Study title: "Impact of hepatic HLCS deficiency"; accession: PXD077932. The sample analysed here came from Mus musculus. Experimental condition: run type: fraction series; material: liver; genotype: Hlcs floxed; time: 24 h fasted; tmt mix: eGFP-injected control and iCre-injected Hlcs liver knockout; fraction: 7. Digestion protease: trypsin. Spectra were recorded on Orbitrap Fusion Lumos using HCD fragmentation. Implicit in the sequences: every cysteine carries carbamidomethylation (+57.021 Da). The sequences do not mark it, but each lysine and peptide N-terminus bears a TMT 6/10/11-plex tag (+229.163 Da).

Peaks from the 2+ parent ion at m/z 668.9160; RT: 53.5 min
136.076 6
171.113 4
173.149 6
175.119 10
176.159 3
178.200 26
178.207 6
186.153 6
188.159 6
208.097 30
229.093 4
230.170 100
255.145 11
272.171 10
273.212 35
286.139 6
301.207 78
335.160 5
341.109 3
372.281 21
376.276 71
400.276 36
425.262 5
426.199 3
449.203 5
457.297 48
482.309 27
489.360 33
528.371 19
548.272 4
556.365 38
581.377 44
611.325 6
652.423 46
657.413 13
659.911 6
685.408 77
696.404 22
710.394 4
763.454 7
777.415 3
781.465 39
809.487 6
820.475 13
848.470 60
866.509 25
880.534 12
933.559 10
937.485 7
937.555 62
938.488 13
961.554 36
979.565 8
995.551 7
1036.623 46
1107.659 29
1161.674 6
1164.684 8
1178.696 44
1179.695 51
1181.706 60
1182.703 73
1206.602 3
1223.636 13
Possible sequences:
#1 AVGVEYIK, 0.99
Formula: C57[13C]8H107N11[15N]2O16 | Error: +0.5 ppm | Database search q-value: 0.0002 | Neutral mass: 1335.817 Da
Labelled peaks: 376.276 -> y1, 489.360 -> y2, 652.423 -> y3, 781.465 -> y4, 880.534 -> y5, 937.555 -> y6, 1036.623 -> y7, 301.207 -> b1, 400.276 -> b2, 457.297 -> b3, 556.365 -> b4, 685.408 -> b5, 848.470 -> b6, 961.554 -> b7, 763.454 -> y4-H2O, 273.212 -> a1, 372.281 -> a2, 528.371 -> a4, 657.413 -> a5, 820.475 -> a6, 933.559 -> a7, 659.911 -> parent-H2O++, 286.139 -> int. GVE, 449.203 -> int. GVEY, 136.076 -> Imm-Y, 230.170 -> tag ion